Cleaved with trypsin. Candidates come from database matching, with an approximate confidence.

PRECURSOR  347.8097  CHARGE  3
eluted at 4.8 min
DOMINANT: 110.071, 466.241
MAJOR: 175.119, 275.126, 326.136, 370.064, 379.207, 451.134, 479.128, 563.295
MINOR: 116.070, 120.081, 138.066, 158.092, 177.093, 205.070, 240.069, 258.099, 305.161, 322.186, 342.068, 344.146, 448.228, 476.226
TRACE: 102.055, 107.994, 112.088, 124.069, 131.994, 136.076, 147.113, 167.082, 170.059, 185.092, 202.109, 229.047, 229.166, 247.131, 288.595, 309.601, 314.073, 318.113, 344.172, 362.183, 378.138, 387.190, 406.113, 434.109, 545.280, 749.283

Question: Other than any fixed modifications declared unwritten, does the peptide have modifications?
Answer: Nope.

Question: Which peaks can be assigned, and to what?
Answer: 110.071: H immonium | 275.126: b2 | 258.099: b4++ | 138.066: b2++ | 378.138: b3 | 247.131: a2 | 309.601: b5++ | 147.113: y1 | 136.076: Y immonium

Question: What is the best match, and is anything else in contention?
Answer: HHCHCNYK
ID confidence: 0.90
Not ruled out: nothing close